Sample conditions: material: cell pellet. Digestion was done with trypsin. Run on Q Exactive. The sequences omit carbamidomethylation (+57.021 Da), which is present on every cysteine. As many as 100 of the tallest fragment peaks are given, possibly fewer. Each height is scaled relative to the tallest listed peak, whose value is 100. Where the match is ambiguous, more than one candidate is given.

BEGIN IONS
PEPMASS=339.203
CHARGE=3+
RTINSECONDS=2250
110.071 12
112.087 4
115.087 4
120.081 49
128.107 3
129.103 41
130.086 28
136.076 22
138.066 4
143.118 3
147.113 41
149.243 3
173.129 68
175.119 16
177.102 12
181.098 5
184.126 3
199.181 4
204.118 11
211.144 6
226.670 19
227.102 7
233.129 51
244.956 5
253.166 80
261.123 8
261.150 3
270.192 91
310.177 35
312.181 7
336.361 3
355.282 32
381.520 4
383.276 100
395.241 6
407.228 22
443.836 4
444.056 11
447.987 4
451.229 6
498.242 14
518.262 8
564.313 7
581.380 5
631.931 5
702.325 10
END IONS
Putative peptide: LRLPEPYK
Confidence in the match: 98%
PTMs: none
Chemical formula: C48H78N12O12
Theoretical neutral mass: 1014.5862 Da
Intensity explained: 66%
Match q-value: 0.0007
Measured neutral mass: 1014.587 Da
Stretches of unproven order: L1-R2, P4-E5
What each peak is: {"112.087": "imm(R-NH3)", "129.103": "y1-H2O", "130.086": "y1-NH3", "136.076": "imm(Y)", "147.113": "y1", "204.118": "y3^2", "211.144": "int. LP", "227.102": "int. PE", "233.129": "int. PY-CO", "253.166": "b2-NH3", "261.123": "int. PY", "270.192": "b2", "310.177": "y2", "355.282": "a3", "383.276": "b3", "407.228": "y3", "518.262": "y4-H2O"}